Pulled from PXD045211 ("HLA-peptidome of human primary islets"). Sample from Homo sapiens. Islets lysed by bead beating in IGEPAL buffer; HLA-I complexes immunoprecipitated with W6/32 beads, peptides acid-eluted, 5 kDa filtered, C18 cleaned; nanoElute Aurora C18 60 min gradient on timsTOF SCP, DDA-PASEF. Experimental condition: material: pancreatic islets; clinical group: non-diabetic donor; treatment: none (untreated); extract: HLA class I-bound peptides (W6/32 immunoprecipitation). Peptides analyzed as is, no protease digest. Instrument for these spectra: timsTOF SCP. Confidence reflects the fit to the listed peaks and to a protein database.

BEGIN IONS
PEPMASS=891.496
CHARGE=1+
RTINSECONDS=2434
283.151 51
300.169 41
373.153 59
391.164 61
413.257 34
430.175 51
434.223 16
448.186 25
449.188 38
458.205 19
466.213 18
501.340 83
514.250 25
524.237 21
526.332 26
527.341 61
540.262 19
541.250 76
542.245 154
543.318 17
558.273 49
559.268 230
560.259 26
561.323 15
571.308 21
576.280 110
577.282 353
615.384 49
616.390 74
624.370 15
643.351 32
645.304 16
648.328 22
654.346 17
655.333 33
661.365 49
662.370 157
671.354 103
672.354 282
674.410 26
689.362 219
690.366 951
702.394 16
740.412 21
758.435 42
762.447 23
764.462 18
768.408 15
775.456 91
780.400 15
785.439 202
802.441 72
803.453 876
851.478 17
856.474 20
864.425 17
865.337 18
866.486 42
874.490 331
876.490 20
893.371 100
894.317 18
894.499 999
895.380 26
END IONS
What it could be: {"EFNGKLLA": "99%"}
Molecular formula: C41H66N10O12
Explained intensity: 22%
Cleavages seen: 7 of 7
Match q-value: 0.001
Protein's organism: Homo sapiens
Neutral mass: 890.489 Da
Order not fixed by the main ion series: none
What each peak is: 300.169 -> int(NGK), 391.164 -> b3, 413.257 -> int(NGKL), 430.175 -> b4-H2O, 448.186 -> b4, 501.340 -> y5, 558.273 -> b5-H2O, 576.280 -> b5, 615.384 -> y6, 661.365 -> a6, 671.354 -> b6-H2O, 689.362 -> b6, 762.447 -> y7, 785.439 -> b7-NH3, 802.441 -> b7, 874.490 -> parent-NH3